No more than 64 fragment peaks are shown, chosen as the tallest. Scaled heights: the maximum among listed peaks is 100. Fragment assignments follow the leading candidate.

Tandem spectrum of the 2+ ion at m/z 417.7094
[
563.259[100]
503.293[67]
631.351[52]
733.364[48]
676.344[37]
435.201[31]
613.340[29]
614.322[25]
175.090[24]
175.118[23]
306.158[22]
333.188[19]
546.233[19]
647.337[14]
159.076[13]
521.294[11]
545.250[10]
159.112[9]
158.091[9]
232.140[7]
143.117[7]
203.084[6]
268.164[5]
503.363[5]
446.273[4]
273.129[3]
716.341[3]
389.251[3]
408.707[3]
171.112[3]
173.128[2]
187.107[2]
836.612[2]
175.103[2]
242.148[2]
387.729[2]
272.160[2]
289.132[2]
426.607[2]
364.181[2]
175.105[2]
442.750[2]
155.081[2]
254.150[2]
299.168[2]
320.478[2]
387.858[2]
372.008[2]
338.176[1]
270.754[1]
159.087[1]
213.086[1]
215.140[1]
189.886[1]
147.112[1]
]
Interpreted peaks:
m/z 175.118: y1+
m/z 306.158: y2+
m/z 435.201: y3+
m/z 563.259: y4+
m/z 676.344: y5+
m/z 733.364: y6+
m/z 159.076: b2+
m/z 272.160: b3+
m/z 158.091: y1-NH3+
m/z 289.132: y2-NH3+
m/z 545.250: y4-H2O+
m/z 546.233: y4-NH3+
m/z 273.129: y4-H2O++
m/z 716.341: y6-NH3+
m/z 254.150: b3-H2O+
m/z 408.707: precursor-H2O++
m/z 143.117: internal GI-CO
m/z 171.112: internal GI
m/z 242.148: internal IQ
m/z 299.168: internal GIQ
Potential peptides: {"TGIQEMR": "near certain, 99%"}
Molecular formula: C33H59N11O12S; Share of listed intensity explained: 52%; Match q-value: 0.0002; Source protein: Splicing factor 3B subunit 2 (SF3B2, Q13435); Residues: 531-537; Species: Homo sapiens

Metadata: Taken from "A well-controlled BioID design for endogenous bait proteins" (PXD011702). Sampled organism(s): Homo sapiens. The study develops a BioID proximity-labelling design for endogenous p53 in which a T2A-BirA* module is knocked into the TP53 locus and a base editor converts T2A cleavage into a p53-BirA* fusion, giving isogenic control and bait populations. Endogenous-design samples are compared with forced overexpression of p53-BirA* and parental controls by label-free quantification after doxorubicin treatment, in biological triplicate. Sample details: strain: HCT116; material: cells; treatment: doxorubicin and biotin; dose: doxorubicin 1 µM; biotin 50 µM; time: 24 h; medium: McCoy's 5A with dialyzed FBS; extract: streptavidin enrichment of biotinylated proteins. Proteolytic enzyme: trypsin. The instrument was Q Exactive. Fragment m/z values are singly charged equivalents where a charge could be assigned, and as recorded otherwise.